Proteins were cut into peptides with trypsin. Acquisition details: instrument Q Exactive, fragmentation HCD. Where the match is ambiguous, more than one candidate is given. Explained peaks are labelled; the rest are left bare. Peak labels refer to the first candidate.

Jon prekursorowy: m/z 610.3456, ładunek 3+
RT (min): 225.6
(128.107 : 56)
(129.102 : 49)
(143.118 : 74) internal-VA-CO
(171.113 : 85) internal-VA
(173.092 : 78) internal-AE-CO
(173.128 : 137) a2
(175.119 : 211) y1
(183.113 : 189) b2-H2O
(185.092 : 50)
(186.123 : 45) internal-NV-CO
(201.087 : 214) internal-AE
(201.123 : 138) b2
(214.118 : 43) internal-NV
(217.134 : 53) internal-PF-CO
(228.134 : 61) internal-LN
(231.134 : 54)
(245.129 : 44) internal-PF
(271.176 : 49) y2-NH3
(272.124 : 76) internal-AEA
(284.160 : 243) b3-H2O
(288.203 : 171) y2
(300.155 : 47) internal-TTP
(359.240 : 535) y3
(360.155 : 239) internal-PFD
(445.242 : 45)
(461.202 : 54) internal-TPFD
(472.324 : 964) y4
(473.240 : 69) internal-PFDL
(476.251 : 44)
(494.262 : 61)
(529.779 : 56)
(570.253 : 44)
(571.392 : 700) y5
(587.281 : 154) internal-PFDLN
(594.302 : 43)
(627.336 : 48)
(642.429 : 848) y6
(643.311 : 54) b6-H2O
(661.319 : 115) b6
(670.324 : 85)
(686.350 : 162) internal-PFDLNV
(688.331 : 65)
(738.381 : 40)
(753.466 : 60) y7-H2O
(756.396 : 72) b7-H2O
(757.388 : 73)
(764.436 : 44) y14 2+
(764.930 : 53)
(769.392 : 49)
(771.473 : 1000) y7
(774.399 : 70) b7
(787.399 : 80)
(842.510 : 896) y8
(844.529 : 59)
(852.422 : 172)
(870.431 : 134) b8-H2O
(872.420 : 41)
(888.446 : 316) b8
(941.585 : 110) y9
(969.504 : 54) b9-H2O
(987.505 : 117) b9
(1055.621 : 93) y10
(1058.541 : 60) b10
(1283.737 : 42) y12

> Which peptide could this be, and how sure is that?
* VTTPFDLNVAEAVLALR	very strong

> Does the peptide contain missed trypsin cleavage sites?
None were missed.

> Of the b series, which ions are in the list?
b2, b6, b7, b8, b9 and b10.

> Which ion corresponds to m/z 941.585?
mz=941.585; ion=y9; description=the last 9 residues (VAEAVLALR), charge 1+